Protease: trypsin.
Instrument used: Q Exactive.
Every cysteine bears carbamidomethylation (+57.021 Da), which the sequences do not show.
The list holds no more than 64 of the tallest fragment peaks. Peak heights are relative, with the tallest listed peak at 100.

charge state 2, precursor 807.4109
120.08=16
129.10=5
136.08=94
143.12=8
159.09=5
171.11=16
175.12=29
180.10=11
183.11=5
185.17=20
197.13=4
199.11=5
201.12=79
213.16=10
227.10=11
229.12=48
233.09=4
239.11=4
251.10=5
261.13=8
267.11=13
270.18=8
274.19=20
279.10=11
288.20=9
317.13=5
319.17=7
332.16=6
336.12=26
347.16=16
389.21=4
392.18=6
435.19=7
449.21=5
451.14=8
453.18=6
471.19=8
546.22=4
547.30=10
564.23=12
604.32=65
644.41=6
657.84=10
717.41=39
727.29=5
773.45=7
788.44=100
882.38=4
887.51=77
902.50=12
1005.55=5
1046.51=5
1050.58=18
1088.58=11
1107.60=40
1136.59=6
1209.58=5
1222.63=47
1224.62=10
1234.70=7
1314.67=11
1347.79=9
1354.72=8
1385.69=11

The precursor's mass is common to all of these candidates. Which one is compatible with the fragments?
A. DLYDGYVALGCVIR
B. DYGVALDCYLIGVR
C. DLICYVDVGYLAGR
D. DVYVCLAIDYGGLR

A, DLYDGYVALGCVIR. For the b and y ions, the match counts are 15 for A, 5 for B, 3 for C and 2 for D.

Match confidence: 90%
Peak assignments: 136.08 = imm Y, 143.12 = int(VA-28), 171.11 = int(VA), 175.12 = y(1), 185.17 = int(VI-28), 201.12 = a(2), 213.16 = int(VI), 229.12 = b(2), 251.10 = int(YD-28), 279.10 = int(YD), 288.20 = y(2), 317.13 = int(GCV), 336.12 = int(YDG), 392.18 = b(3), 435.19 = int(DGYV), 449.21 = int(LYDG), 546.22 = b(5)-18, 547.30 = y(4), 564.23 = b(5), 604.32 = y(5), 717.41 = y(6), 727.29 = b(6), 788.44 = y(7), 887.51 = y(8), 1050.58 = y(9), 1107.60 = y(10), 1222.63 = y(11), 1385.69 = y(12)